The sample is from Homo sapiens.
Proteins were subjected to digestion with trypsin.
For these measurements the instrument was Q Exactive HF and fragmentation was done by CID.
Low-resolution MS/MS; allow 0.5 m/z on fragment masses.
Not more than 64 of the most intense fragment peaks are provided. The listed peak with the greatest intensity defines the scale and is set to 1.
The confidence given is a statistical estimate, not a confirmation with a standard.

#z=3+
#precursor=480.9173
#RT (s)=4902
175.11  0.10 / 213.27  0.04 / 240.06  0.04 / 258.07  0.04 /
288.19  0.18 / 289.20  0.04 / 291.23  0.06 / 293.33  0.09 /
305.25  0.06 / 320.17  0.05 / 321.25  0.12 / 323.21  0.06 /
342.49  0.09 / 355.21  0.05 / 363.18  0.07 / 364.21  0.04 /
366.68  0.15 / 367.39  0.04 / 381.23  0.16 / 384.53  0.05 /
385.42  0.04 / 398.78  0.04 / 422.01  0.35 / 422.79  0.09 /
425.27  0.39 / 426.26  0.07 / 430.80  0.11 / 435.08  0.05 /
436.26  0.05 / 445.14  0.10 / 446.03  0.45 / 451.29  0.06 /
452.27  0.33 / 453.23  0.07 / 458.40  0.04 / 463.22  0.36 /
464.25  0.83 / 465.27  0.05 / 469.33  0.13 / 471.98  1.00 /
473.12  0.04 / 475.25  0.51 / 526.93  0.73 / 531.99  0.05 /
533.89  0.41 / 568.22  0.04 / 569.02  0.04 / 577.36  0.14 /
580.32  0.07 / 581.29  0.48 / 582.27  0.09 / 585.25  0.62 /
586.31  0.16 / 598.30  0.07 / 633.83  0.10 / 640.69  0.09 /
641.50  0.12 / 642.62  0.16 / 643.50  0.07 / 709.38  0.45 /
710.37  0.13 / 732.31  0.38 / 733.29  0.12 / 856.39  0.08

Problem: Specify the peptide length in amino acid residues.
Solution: Residue count: 8.

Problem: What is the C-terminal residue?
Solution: R = arginine.

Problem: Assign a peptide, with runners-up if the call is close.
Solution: {"[+304.2071]-FEQFC[+57.0215]HLR": 0.99}

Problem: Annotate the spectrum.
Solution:
175.11  y1+
288.19  y2+
425.27  y3+
213.27  y3++
585.25  y4+
293.33  y4++
732.31  y5+
366.68  y5++
430.80  y6++
452.27  b1+
581.29  b2+
709.38  b3+
856.39  b4+
577.36  b6++
633.83  b7++
475.25  prec-H2O+++
426.26  y3+ isotope
453.23  b1+ isotope
582.27  b2+ isotope
586.31  y4+ isotope
710.37  b3+ isotope
733.29  y5+ isotope

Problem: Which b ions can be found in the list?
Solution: b1, b2, b3, b4, b6 and b7.

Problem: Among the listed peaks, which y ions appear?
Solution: y1, y2, y3, y4, y5 and y6.

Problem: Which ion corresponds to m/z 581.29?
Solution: Identity of m/z 581.29: b2+ - the first 2 residues (FE), charge 1+.

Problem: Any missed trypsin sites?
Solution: Count: 0.